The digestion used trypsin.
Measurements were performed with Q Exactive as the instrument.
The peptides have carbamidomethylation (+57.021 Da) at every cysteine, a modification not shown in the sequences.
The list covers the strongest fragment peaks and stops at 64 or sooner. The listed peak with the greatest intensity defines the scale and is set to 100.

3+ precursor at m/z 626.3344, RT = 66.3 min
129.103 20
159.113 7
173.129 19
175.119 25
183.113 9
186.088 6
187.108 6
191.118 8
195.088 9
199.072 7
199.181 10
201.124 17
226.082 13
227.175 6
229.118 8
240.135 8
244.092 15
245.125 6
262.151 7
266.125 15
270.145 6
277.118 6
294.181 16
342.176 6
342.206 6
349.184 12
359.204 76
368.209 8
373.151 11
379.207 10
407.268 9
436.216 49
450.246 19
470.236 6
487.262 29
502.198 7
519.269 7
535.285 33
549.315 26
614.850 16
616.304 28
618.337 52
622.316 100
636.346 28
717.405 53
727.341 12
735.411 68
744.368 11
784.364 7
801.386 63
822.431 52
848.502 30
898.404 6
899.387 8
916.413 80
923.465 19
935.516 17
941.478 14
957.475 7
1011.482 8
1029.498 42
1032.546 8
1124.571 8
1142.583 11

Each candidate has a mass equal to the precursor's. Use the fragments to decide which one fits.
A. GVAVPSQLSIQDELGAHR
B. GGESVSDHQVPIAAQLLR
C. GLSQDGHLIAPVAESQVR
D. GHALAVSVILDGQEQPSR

GHALAVSVILDGQEQPSR, option D. b and y ions matched: 1 for A, 2 for B, 1 for C and 19 for D.

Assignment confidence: 99%
Peak annotations:
159.113,int(VS-CO)
175.119,y1+
186.088,int(GQ)
187.108,int(VS)
195.088,b2+
199.181,int(IL-CO)
201.124,int(LD-CO)
227.175,int(IL)
229.118,int(LD)
245.125,y2-NH3+
262.151,y2+
266.125,b3+
342.176,y3-NH3+
359.204,y3+
368.209,b8++
379.207,b4+
450.246,b5+
470.236,y4-NH3+
487.262,y4+
549.315,b6+
616.304,y5+
618.337,b7-H2O+
636.346,b7+
717.405,b8-H2O+
727.341,y6-NH3+
735.411,b8+
744.368,y6+
784.364,y7-NH3+
801.386,y7+
848.502,b9+
898.404,y8-H2O+
899.387,y8-NH3+
916.413,y8+
1011.482,y9-H2O+
1029.498,y9+
1124.571,y10-H2O+
1142.583,y10+